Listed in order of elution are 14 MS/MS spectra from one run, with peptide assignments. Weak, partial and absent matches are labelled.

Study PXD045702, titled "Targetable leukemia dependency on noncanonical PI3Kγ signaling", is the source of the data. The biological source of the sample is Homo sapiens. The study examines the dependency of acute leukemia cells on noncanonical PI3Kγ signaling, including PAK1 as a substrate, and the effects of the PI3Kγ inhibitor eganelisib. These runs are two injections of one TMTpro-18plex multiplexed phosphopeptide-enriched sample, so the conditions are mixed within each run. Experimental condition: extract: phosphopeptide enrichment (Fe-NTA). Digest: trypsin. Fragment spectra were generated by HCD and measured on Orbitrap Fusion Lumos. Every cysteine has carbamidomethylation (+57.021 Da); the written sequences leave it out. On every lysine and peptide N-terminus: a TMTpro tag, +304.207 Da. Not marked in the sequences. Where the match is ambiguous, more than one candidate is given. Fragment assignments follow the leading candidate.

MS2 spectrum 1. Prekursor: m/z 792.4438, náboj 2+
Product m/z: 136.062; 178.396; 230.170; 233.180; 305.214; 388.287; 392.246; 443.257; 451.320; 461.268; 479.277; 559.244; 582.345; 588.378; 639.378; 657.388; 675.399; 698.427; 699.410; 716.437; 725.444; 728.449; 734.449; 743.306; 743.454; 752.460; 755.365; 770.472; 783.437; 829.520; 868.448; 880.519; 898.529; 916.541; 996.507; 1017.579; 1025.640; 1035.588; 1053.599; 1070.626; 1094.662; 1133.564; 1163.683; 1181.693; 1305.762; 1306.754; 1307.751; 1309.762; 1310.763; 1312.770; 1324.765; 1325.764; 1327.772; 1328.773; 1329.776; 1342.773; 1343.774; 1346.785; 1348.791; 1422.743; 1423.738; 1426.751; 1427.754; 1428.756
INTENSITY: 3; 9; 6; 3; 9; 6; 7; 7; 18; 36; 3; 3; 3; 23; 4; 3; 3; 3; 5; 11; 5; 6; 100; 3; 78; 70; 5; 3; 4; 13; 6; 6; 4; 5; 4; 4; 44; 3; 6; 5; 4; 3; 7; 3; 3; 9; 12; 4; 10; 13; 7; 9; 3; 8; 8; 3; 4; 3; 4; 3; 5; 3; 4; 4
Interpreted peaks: {"743.454": "parent-H3PO4++", "1025.640": "y6", "461.268": "b2-H3PO4", "588.378": "y2", "451.320": "y1", "829.520": "y4", "716.437": "y3", "305.214": "intact tag", "392.246": "b1", "868.448": "b5", "699.410": "y3-NH3", "755.365": "b4", "996.507": "b6", "783.437": "parent-H2O++", "1094.662": "y7-H3PO4", "898.529": "b6-H3PO4", "1035.588": "b7-H3PO4", "698.427": "y3-H2O", "559.244": "b2", "770.472": "b5-H3PO4", "657.388": "b4-H3PO4", "1133.564": "b7"}
Ranking:
  SS[Phospho]PVLQHK | 0.99
PTMs: phosphorylation on S2 | Formula: C55[13C]14H117N14[15N]4O21P | Species: Homo sapiens

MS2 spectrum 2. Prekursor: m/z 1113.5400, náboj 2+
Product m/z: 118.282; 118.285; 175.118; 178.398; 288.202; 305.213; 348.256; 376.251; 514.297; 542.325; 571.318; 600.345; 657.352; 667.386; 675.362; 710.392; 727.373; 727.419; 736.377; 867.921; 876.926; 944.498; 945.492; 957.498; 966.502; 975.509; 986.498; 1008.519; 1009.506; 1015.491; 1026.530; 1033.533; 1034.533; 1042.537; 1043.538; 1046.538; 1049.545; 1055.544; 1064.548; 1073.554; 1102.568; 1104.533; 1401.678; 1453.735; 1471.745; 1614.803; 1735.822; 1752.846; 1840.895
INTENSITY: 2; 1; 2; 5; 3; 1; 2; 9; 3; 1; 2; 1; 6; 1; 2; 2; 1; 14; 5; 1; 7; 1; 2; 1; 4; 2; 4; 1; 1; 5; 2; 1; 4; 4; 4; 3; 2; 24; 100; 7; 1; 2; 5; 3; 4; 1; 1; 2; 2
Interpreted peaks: {"1064.548": "parent-H3PO4++", "727.419": "y6", "376.251": "b1", "876.926": "y17-H3PO4++", "657.352": "b4-H2O", "1401.678": "b12-H3PO4", "288.202": "y2", "1453.735": "y14-H3PO4", "514.297": "y4", "175.118": "y1", "348.256": "a1", "710.392": "y6-NH3", "1752.846": "y17-H3PO4", "675.362": "b4", "1840.895": "b16-H3PO4", "1104.533": "parent-H2O++", "1026.530": "y9", "1008.519": "y9-H2O", "1614.803": "b14-H3PO4", "1102.568": "b9-H3PO4", "305.213": "intact tag", "727.373": "y14-H3PO4++", "944.498": "b7-H2O", "542.325": "b3-H2O", "1009.506": "y9-NH3"}
Ranking:
  APSDSSLGT[Phospho]PSDGRPELR | 0.30
  APSDS[Phospho]SLGTPSDGRPELR | 0.20
  APS[Phospho]DSSLGTPSDGRPELR | 0.20
  APSDSS[Phospho]LGTPSDGRPELR | 0.15
Too few site-determining ions to place the modification firmly.
Species: Homo sapiens

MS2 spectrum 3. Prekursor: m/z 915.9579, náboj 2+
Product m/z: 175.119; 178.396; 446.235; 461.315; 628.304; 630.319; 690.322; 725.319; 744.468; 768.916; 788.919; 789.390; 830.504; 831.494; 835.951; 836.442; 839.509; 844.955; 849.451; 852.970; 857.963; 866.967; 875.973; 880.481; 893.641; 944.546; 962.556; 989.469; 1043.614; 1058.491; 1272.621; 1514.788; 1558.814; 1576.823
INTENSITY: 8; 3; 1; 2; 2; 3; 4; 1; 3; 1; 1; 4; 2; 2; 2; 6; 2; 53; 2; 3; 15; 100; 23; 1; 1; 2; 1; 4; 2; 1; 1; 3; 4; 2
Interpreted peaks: {"866.967": "parent-H3PO4++", "175.119": "y1", "1558.814": "b12-H3PO4", "690.322": "y6", "989.469": "y9", "789.390": "y7", "744.468": "b4-H3PO4", "944.546": "b6-H3PO4", "1043.614": "b7-H3PO4", "461.315": "b1", "1272.621": "y12-H3PO4", "1058.491": "y10-H3PO4"}
Ranking:
  RLTS[Phospho]AEVPMATDR | 0.95
  RLT[Phospho]SAEVPMATDR | 0.05
Too few site-determining ions to place the modification firmly.
PTMs: phosphorylation on S4 | Formula: C67[13C]7H129N20[15N]2O27PS | Species: Homo sapiens

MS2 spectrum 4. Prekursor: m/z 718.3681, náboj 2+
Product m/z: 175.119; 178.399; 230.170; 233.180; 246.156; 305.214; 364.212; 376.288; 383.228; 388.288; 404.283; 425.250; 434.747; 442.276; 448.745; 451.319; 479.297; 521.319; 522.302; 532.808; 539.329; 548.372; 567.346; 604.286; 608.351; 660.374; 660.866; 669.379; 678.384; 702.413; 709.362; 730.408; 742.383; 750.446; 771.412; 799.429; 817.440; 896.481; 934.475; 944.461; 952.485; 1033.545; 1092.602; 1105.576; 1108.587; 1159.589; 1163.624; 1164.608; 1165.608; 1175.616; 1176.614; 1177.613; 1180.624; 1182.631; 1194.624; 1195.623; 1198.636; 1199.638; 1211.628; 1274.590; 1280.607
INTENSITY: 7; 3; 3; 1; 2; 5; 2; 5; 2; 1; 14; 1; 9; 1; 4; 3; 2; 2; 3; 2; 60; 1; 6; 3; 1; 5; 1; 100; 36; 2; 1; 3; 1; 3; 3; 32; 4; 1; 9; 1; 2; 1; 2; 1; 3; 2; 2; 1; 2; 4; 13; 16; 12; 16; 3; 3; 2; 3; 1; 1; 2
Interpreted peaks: {"669.379": "parent-H3PO4++", "539.329": "y5", "799.429": "b4-H3PO4", "404.283": "b1", "934.475": "y8-H3PO4", "175.119": "y1", "567.346": "b2", "305.214": "intact tag", "376.288": "a1", "771.412": "y7-H3PO4", "522.302": "y5-NH3", "730.408": "b3", "1092.602": "b7-H3PO4", "246.156": "y2", "702.413": "a3", "608.351": "y6-H3PO4", "709.362": "parent-H2O++", "442.276": "y4", "425.250": "y4-NH3", "896.481": "b5-H3PO4"}
Ranking:
  VYYS[Phospho]PPVAR | 0.99
PTMs: phosphorylation on S4 | Formula: C58[13C]7H100N13[15N]2O19P | Species: Homo sapiens

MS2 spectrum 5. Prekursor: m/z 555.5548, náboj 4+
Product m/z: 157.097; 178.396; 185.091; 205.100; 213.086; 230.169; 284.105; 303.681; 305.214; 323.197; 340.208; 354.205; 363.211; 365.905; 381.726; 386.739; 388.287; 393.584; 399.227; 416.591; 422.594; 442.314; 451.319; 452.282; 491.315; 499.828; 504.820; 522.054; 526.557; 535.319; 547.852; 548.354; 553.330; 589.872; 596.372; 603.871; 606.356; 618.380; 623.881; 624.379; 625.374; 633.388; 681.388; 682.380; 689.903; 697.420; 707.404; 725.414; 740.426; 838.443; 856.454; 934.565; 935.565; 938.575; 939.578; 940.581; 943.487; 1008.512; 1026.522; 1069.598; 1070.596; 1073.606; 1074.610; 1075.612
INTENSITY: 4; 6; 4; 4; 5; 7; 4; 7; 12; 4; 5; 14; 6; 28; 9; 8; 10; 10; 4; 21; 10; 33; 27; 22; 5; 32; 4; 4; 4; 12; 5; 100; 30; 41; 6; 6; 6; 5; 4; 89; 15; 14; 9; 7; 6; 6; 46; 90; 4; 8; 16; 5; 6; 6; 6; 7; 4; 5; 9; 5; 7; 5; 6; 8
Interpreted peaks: {"548.354": "y4++", "725.414": "b4", "707.404": "b4-H2O", "589.872": "y5-H3PO4++", "442.314": "y2++", "499.828": "y3++", "553.330": "b2", "365.905": "y4+++", "451.319": "y1", "452.282": "b1", "856.454": "b5", "633.388": "y6-H3PO4++", "535.319": "b2-H2O", "305.214": "intact tag", "1026.522": "b7-H3PO4", "838.443": "b5-H2O", "682.380": "y6++", "697.420": "a4", "596.372": "a3", "606.356": "b3-H2O", "491.315": "y3-NH3++", "213.086": "internal PD", "185.091": "internal PD-CO", "943.487": "b6"}
Ranking:
  FTATMST[Phospho]PDKK | 0.99
PTMs: phosphorylation on T7 | Formula: C77[13C]21H163N16[15N]6O30PS | Species: Homo sapiens

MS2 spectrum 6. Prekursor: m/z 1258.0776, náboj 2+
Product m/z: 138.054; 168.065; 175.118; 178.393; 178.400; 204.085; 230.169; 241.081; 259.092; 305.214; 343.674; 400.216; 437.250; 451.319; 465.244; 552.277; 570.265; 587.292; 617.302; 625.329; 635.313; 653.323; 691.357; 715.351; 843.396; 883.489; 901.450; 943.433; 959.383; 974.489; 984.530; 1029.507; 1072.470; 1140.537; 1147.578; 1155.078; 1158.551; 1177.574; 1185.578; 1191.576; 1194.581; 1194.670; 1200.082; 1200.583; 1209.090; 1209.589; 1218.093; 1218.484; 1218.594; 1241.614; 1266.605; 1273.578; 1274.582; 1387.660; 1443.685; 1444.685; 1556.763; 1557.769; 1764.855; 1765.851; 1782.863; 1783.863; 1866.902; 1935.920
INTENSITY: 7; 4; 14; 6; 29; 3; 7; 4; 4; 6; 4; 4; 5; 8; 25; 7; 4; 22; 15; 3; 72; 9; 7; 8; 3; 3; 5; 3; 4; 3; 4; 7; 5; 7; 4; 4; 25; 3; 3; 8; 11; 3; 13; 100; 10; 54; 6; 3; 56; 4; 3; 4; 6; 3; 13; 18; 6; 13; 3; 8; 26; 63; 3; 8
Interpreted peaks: {"635.313": "b3-H3PO4", "1782.863": "y15", "1158.551": "y9", "465.244": "b1", "587.292": "y4", "1444.685": "y12 isotope", "175.118": "y1", "1443.685": "y12", "1209.090": "parent-H3PO4++", "715.351": "y5", "1029.507": "y8", "552.277": "b2", "1140.537": "y9-H2O", "1556.763": "y13", "305.214": "intact tag", "1274.582": "y10 isotope", "437.250": "a1", "1072.470": "b6", "901.450": "y7", "570.265": "y4-NH3", "1273.578": "y10", "959.383": "b5", "1764.855": "y15-H2O", "974.489": "b6-H3PO4"}
Ranking:
  CST[Phospho]PELGLDEQSVQPWER | 0.98
PTMs: phosphorylation on T3 | Formula: C98[13C]7H165N26[15N]2O39PS | Species: Homo sapiens

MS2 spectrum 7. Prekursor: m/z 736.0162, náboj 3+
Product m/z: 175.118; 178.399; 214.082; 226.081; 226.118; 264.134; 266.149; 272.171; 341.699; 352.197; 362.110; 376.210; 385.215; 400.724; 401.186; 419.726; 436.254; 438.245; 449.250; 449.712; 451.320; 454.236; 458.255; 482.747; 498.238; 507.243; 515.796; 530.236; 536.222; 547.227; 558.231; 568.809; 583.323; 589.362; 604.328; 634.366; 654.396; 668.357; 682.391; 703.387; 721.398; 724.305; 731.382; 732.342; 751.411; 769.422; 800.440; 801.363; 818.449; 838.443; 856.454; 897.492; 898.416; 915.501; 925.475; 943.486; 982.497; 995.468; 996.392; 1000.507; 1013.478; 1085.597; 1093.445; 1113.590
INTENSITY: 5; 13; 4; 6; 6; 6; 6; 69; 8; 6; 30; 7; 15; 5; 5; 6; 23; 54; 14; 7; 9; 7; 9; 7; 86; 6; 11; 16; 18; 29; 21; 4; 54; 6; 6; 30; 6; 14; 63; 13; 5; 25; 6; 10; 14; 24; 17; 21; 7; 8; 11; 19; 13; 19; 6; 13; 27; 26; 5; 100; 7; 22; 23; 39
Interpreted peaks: {"1000.507": "b7", "498.238": "y9-H3PO4++", "272.171": "y2", "682.391": "b3", "583.323": "b2", "438.245": "y4-H3PO4", "1113.590": "b8", "362.110": "internal PPS[Phospho]", "634.366": "y6-H3PO4", "547.227": "y9++", "982.497": "b7-H2O", "995.468": "y9-H3PO4", "769.422": "b4", "436.254": "b1", "1093.445": "y9", "1085.597": "a8", "801.363": "y7-H3PO4", "558.231": "internal PPS[Phospho]PV", "536.222": "y4", "751.411": "b4-H2O", "898.416": "y8-H3PO4", "943.486": "b6", "856.454": "b5", "732.342": "y6", "838.443": "b5-H2O", "449.712": "y8-H3PO4++", "654.396": "a3", "925.475": "b6-H2O", "996.392": "y8", "175.118": "y1", "401.186": "y7-H3PO4++"}
Ranking:
  MFVSSSGLPPS[Phospho]PVPS[Phospho]PR | 0.99
PTMs: phosphorylation on S11 and phosphorylation on S15 | Formula: C86[13C]7H151N21[15N]2O32P2S | Species: Homo sapiens

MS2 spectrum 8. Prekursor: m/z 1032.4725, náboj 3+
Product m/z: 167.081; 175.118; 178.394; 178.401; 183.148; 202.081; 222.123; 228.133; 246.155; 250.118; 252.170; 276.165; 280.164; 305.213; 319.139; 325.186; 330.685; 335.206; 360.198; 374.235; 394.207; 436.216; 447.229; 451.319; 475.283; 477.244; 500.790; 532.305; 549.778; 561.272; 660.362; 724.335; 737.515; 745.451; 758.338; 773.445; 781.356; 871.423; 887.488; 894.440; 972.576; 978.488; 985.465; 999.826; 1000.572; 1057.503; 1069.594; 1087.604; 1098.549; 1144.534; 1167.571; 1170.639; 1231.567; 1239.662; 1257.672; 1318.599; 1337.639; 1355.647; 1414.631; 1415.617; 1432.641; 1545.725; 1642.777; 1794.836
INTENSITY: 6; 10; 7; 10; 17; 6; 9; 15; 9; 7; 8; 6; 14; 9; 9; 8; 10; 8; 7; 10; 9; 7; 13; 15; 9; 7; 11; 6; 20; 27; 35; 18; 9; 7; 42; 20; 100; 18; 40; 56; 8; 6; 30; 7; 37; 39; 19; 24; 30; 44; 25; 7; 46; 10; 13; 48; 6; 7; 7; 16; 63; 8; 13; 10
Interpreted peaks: {"781.356": "y7", "1432.641": "y13", "894.440": "y8", "1318.599": "y12", "1231.567": "y11", "1144.534": "y10", "758.338": "b4", "887.488": "b6-H3PO4", "1057.503": "y9", "1000.572": "b7-H3PO4", "660.362": "b4-H3PO4", "985.465": "b6", "1098.549": "b7", "561.272": "y5", "1167.571": "b8-H2O", "1087.604": "b8-H3PO4", "773.445": "b5-H3PO4", "871.423": "b5", "724.335": "y6", "1415.617": "y13-NH3", "228.133": "internal LN", "1642.777": "y15", "447.229": "y4", "175.118": "y1", "305.213": "intact tag", "475.283": "b2-H3PO4", "246.155": "y2", "325.186": "internal PIN", "1545.725": "y14", "360.198": "y3", "1355.647": "b10-H3PO4", "1414.631": "y13-H2O", "202.081": "internal NS", "532.305": "b3-H3PO4"}
Ranking:
  S[Phospho]TGQLNLSTS[Phospho]PINSSSYLGYNSNAR | 0.85
  ST[Phospho]GQLNLSTS[Phospho]PINSSSYLGYNSNAR | 0.10
Too few site-determining ions to place the modification firmly.
PTMs: phosphorylation on S1 and phosphorylation on S10 | Formula: C118[13C]7H202N34[15N]2O51P2 | Species: Homo sapiens

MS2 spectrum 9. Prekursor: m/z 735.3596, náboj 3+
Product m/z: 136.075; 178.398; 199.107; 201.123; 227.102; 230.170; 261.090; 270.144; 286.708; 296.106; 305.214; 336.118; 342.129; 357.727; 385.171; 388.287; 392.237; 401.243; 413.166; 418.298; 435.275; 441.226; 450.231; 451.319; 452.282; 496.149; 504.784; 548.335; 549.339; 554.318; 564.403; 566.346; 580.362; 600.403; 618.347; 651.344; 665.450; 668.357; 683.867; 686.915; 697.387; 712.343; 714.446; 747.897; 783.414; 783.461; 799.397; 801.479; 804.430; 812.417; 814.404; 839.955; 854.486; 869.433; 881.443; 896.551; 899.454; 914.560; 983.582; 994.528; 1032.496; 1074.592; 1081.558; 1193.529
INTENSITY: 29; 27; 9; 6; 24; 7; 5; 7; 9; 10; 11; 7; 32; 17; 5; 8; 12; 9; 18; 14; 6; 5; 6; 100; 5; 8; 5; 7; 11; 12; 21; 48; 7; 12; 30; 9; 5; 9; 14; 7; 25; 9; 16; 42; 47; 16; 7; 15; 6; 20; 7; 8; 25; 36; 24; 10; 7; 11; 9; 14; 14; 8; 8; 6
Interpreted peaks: {"451.319": "y1", "566.346": "y2", "869.433": "y5", "136.075": "immonium Y", "697.387": "y3", "881.443": "b5-H2O", "812.417": "b4", "714.446": "b4-H3PO4", "801.479": "b5-H3PO4", "418.298": "b1", "1032.496": "y6", "994.528": "b6-H2O", "600.403": "b3-H3PO4", "305.214": "intact tag", "914.560": "b6-H3PO4", "1074.592": "b7-H3PO4", "496.149": "internal CYGD", "899.454": "b5", "336.118": "internal YGD", "548.335": "y2-H2O", "201.123": "internal SL"}
Ranking:
  IS[Phospho]LNSLCYGDMDK | 0.99
PTMs: phosphorylation on S2 | Formula: C79[13C]14H153N18[15N]4O32PS2 | Species: Homo sapiens

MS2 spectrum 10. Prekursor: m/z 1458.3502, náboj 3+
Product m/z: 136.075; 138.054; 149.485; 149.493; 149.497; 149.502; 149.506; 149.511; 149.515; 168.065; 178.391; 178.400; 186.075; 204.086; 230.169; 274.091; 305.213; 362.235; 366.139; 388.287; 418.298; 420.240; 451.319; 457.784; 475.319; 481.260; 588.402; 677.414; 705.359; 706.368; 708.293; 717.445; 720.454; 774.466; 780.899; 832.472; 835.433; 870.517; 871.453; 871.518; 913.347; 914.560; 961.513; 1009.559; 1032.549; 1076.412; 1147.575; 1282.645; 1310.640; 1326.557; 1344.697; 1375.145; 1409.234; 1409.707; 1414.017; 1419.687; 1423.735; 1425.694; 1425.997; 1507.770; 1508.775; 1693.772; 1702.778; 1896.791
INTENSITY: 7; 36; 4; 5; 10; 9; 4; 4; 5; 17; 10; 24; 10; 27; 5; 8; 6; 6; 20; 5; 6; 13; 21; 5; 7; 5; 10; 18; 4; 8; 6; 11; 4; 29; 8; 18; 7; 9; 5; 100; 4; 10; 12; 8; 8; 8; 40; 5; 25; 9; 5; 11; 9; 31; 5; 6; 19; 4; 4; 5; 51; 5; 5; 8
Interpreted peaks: {"871.518": "y5", "1508.775": "b11", "1147.575": "b8", "1409.707": "b10", "774.466": "y4", "1310.640": "b9", "451.319": "y1", "677.414": "y3", "832.472": "b5", "961.513": "b6", "717.445": "b4", "588.402": "b3", "1326.557": "y20-NH3++", "1032.549": "b7", "475.319": "b2", "136.075": "immonium Y", "305.213": "intact tag", "362.235": "b1", "1282.645": "a9", "1702.778": "b28-H3PO4++", "1344.697": "y10-H3PO4", "1425.694": "parent-H3PO4+++"}
Ranking:
  GLLEDEADYVVPVEDNDENYIHPTESSS[Phospho]PPPEK | 0.55
  GLLEDEADYVVPVEDNDENYIHPTES[Phospho]SSPPPEK | 0.15
  GLLEDEADYVVPVEDNDENYIHPTESS[Phospho]SPPPEK | 0.15
  GLLEDEADYVVPVEDNDENYIHPT[Phospho]ESSSPPPEK | 0.10
Too few site-determining ions to place the modification firmly.
Species: Homo sapiens

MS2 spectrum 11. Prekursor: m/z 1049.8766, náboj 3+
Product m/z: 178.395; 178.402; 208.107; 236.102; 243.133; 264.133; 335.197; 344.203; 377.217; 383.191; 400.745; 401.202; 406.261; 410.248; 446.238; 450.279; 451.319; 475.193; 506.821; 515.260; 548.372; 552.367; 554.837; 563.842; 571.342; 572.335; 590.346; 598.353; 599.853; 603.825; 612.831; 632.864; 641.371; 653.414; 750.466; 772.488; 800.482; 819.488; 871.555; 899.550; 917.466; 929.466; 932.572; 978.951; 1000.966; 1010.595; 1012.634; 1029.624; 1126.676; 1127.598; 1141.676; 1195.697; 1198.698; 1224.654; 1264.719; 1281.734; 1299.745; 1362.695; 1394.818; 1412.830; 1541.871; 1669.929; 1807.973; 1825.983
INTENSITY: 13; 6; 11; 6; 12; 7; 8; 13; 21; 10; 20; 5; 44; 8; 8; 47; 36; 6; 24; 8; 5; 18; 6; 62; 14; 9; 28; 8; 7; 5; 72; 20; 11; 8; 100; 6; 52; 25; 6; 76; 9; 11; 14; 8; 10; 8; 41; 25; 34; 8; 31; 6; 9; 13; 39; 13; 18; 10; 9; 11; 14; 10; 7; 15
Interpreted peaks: {"750.466": "y4", "899.550": "b6", "612.831": "y8++", "563.842": "y8-H3PO4++", "800.482": "b5", "406.261": "b1", "1012.634": "b7", "451.319": "y1", "1126.676": "y8-H3PO4", "1141.676": "b8", "590.346": "b3", "819.488": "y5-H3PO4", "1029.624": "y7-H3PO4", "552.367": "y2", "1299.745": "b10", "1825.983": "b15-H3PO4", "1541.871": "b12", "932.572": "y6-H3PO4", "1281.734": "b10-H2O", "1224.654": "y8", "243.133": "internal LE", "1412.830": "b11", "1669.929": "b13", "1198.698": "b9", "917.466": "y5", "572.335": "b3-H2O", "1394.818": "b11-H2O", "653.414": "y3", "1127.598": "y7", "410.248": "y5-H3PO4++", "772.488": "a5", "475.193": "internal S[Phospho]PPL", "871.555": "a6", "603.825": "y8-H2O++", "401.202": "internal LEGT"}
Ranking:
  TPSPLVLEGTIEQSS[Phospho]PPLS[Phospho]PTTK | 0.75
  TPSPLVLEGTIEQS[Phospho]SPPLS[Phospho]PTTK | 0.20
Too few site-determining ions to place the modification firmly.
Species: Homo sapiens

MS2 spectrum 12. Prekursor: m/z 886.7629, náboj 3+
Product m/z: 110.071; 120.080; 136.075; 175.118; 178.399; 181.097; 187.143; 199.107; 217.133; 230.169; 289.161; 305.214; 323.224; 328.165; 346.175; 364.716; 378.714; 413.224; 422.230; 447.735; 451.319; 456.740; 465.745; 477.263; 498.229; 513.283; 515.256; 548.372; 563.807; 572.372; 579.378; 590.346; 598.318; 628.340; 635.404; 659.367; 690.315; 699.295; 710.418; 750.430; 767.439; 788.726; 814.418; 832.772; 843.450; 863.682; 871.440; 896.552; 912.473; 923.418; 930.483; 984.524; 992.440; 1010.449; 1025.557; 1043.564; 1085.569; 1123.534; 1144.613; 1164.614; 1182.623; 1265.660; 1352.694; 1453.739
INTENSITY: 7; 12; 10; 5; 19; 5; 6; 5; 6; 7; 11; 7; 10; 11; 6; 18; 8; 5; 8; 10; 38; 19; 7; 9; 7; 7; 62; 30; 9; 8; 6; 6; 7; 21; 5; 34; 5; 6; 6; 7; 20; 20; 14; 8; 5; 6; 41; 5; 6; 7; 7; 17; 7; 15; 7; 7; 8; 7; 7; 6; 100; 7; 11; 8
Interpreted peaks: {"1182.623": "y10", "515.256": "y4", "871.440": "y7", "659.367": "b4-H3PO4", "628.340": "y5", "984.524": "y8", "1010.449": "b7-H2O", "814.418": "y6", "1352.694": "y12-CH4SO", "289.161": "y2", "477.263": "b2", "1085.569": "y9", "1453.739": "y13-CH4SO", "1265.660": "y11-CH4SO", "305.214": "intact tag", "498.229": "y4-NH3", "1123.534": "b8-H2O", "923.418": "b6-H2O", "930.483": "b7-H3PO4", "1043.564": "b8-H3PO4", "1144.613": "b9-H3PO4", "590.346": "b3", "1164.614": "y10-H2O", "175.118": "y1", "181.097": "internal PT-H2O", "843.450": "b6-H3PO4", "199.107": "internal PT", "690.315": "y18+++"}
Ranking:
  GDLS[Phospho]PSSLTSM[Oxidation]PTLGWLPENR | 0.99
PTMs: phosphorylation on S4 and oxidation on M11 | Formula: C106[13C]7H182N27[15N]2O40PS | Species: Homo sapiens

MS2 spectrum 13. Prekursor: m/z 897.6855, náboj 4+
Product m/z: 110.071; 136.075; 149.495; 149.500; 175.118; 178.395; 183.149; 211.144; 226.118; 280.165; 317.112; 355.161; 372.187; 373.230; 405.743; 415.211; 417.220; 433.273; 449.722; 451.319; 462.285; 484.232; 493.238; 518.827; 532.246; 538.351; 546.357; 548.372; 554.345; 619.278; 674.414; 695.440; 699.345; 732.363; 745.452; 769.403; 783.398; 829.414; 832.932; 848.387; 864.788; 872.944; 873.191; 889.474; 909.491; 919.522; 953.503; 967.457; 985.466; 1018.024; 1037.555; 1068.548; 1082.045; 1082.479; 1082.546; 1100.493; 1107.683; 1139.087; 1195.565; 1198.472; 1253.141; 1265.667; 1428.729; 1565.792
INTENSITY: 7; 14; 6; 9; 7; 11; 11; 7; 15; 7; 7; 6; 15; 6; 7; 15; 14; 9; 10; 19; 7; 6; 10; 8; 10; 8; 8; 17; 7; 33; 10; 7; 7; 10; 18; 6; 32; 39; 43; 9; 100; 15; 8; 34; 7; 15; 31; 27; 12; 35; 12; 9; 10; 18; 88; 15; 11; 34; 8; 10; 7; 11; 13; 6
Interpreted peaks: {"1082.546": "b15++", "832.932": "b11++", "829.414": "y7", "1018.024": "b14++", "889.474": "b12++", "1139.087": "b16++", "619.278": "y5", "783.398": "b10++", "953.503": "b13++", "745.452": "b4", "1100.493": "y10-H3PO4", "415.211": "y7++", "136.075": "immonium Y", "417.220": "y3", "1428.729": "b9", "985.466": "y9-H3PO4", "1037.555": "b6", "1265.667": "b8", "183.149": "internal PL-CO", "1198.472": "y10", "732.363": "y6", "674.414": "b3", "493.238": "y9-H3PO4++", "532.246": "y4", "449.722": "y8-H3PO4++", "433.273": "b1", "873.191": "parent-H3PO4++++", "546.357": "b2", "110.071": "immonium H", "1253.141": "b18++", "175.118": "y1", "211.144": "internal PL", "1565.792": "b10"}
Ranking:
  QLQAYEVEYHVLQEELIDSS[Phospho]PLSDNQR | 0.98
PTMs: phosphorylation on S20 | Formula: C147[13C]7H241N38[15N]2O56P | Species: Homo sapiens

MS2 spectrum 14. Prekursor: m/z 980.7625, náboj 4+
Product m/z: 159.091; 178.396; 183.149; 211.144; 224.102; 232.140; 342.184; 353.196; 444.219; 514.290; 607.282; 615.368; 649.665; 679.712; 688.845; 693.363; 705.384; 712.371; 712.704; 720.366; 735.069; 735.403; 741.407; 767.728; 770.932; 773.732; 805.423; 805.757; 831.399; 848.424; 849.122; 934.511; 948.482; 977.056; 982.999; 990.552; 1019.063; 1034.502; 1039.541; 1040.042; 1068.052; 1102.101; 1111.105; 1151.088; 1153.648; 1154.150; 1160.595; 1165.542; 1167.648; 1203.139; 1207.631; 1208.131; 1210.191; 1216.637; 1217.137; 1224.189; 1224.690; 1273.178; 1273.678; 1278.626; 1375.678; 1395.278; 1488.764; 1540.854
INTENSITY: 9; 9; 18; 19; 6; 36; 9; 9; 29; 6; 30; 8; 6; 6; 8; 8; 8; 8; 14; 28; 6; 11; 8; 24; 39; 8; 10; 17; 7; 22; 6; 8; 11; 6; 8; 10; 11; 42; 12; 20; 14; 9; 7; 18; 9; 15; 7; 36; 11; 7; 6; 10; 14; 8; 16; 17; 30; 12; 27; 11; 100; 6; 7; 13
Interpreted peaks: {"1375.678": "y11", "1034.502": "y8", "770.932": "b11-H3PO4++", "232.140": "y2", "1165.542": "y9", "1224.690": "b20-H3PO4++ isotope", "607.282": "y5", "444.219": "y4", "720.366": "y6", "1273.678": "b20++ isotope", "848.424": "y7", "1040.042": "b15++ isotope", "211.144": "internal LP", "1151.088": "b18-H2O++", "183.149": "internal LP-CO", "1224.189": "b20-H3PO4++", "1217.137": "b19++ isotope", "1068.052": "b16++", "712.704": "b16+++ isotope", "1540.854": "b11-H3PO4", "1039.541": "b15++", "1273.178": "b20++", "1019.063": "b16-H3PO4++", "1278.626": "y10", "1167.648": "b19-H3PO4++", "1208.131": "b19-NH3++", "990.552": "b15-H3PO4++", "159.091": "immonium W", "353.196": "b3++", "342.184": "internal PIM", "712.371": "b16+++", "615.368": "b8++", "982.999": "b14++", "705.384": "b3", "693.363": "b15+++", "1216.637": "b19++", "773.732": "b18+++", "1488.764": "y12", "831.399": "y7-NH3", "1111.105": "b18-H3PO4++", "1207.631": "b19-H2O++", "849.122": "b20+++"}
Ranking:
  REDVVLGRPMT[Phospho]PTQIGPSLLPIMWQLYPDGR | 0.98
PTMs: phosphorylation on T11 | Formula: C167[13C]7H281N44[15N]2O50PS2 | Species: Homo sapiens